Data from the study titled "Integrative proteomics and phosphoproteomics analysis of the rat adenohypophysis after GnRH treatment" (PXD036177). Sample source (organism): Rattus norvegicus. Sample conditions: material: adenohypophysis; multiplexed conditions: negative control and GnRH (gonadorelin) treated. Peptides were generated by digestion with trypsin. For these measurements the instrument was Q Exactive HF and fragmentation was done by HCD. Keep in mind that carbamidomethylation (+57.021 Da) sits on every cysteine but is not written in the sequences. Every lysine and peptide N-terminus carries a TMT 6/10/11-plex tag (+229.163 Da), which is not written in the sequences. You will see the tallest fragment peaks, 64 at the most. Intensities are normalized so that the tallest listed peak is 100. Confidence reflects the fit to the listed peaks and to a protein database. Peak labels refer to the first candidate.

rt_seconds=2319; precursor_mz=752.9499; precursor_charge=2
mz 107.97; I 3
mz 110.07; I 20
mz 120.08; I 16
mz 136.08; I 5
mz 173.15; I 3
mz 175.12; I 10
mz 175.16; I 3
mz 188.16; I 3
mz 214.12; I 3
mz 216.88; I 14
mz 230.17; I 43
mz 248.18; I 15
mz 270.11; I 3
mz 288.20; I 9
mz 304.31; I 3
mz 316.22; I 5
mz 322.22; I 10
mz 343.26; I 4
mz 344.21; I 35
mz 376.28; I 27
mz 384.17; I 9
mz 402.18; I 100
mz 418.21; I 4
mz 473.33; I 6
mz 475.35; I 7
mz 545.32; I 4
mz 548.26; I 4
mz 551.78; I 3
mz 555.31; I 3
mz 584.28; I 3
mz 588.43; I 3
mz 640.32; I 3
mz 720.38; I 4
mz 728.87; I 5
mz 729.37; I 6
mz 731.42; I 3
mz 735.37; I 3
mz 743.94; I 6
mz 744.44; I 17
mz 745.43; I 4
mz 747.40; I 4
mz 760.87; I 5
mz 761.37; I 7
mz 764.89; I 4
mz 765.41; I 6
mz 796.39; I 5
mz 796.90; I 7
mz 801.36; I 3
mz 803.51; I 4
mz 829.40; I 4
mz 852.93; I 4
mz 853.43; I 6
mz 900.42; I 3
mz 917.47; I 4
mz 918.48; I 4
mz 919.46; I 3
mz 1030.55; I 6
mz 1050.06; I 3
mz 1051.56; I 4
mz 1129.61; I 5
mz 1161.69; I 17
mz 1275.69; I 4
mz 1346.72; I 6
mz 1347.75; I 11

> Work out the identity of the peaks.
376.28,y1
475.35,y2
588.43,y3
1161.69,y8
344.21,b1
555.31,b3
917.47,b6
1030.55,b7
1129.61,b8
316.22,a1
743.94,parent-H2O++
744.44,parent-NH3++
120.08,F immonium
230.17,tag ion
918.48,b6 M+1

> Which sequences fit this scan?
NPNFNTLVK (near certain)

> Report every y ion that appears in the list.
y1, y2, y3 and y8.

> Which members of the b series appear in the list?
b1, b3, b6, b7 and b8.